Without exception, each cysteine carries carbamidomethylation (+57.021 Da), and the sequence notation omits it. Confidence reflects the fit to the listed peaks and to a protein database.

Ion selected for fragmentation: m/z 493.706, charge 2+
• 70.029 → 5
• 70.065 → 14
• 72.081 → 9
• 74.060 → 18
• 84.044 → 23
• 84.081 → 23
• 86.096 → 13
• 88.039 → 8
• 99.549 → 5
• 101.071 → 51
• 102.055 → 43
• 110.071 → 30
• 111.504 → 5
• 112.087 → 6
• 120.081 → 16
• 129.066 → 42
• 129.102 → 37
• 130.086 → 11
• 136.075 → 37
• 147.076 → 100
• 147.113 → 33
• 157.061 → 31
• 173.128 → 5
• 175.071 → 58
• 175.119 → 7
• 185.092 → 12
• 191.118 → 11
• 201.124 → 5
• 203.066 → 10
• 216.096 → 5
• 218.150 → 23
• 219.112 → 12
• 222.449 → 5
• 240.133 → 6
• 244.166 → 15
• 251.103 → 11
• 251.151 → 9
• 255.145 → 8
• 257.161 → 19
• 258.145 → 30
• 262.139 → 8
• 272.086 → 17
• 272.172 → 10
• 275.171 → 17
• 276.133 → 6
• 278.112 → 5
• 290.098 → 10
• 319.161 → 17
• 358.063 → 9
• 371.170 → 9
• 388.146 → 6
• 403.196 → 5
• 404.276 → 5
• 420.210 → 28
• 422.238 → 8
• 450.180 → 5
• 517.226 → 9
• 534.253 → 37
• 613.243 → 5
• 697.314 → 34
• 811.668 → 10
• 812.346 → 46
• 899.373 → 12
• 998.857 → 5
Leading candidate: SSDYNTGDK - 0.99
Chemical formula: C39H59N11O19
Calculated monoisotopic mass: 985.3989 Da
Intensity explained: 53%
Bond coverage: 8 of 8
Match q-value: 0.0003
Measured neutral mass: 985.397 Da
Identified fragments:
• 70.029 → 5 = ?
• 70.065 → 14 = ?
• 72.081 → 9 = ?
• 74.060 → 18 = immonium T
• 84.044 → 23 = ?
• 84.081 → 23 = immonium K-NH3
• 86.096 → 13 = ?
• 88.039 → 8 = immonium D
• 99.549 → 5 = ?
• 101.071 → 51 = ?
• 102.055 → 43 = ?
• 110.071 → 30 = ?
• 111.504 → 5 = ?
• 112.087 → 6 = ?
• 120.081 → 16 = ?
• 129.066 → 42 = ?
• 129.102 → 37 = y_1-H2O+
• 130.086 → 11 = y_1-NH3+
• 136.075 → 37 = immonium Y
• 147.076 → 100 = a_2+
• 147.113 → 33 = y_1+
• 157.061 → 31 = b_2-H2O+
• 173.128 → 5 = ?
• 175.071 → 58 = b_2+
• 175.119 → 7 = ?
• 185.092 → 12 = ?
• 191.118 → 11 = ?
• 201.124 → 5 = ?
• 203.066 → 10 = SD internal
• 216.096 → 5 = NT internal
• 218.150 → 23 = ?
• 219.112 → 12 = ?
• 222.449 → 5 = ?
• 240.133 → 6 = ?
• 244.166 → 15 = ?
• 251.103 → 11 = ?
• 251.151 → 9 = ?
• 255.145 → 8 = ?
• 257.161 → 19 = ?
• 258.145 → 30 = ?
• 262.139 → 8 = y_2+
• 272.086 → 17 = b_3-H2O+
• 272.172 → 10 = ?
• 275.171 → 17 = ?
• 276.133 → 6 = ?
• 278.112 → 5 = YN internal
• 290.098 → 10 = b_3+
• 319.161 → 17 = y_3+
• 358.063 → 9 = ?
• 371.170 → 9 = ?
• 388.146 → 6 = NTGD internal
• 403.196 → 5 = ?
• 404.276 → 5 = ?
• 420.210 → 28 = y_4+
• 422.238 → 8 = ?
• 450.180 → 5 = ?
• 517.226 → 9 = y_5-NH3+
• 534.253 → 37 = y_5+
• 613.243 → 5 = ?
• 697.314 → 34 = y_6+
• 811.668 → 10 = ?
• 812.346 → 46 = y_7+
• 899.373 → 12 = y_8+
• 998.857 → 5 = ?

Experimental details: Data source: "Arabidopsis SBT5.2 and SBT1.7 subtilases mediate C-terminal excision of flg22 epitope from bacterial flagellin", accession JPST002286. Digestion protease: trypsin. Measured on Q Exactive (HCD).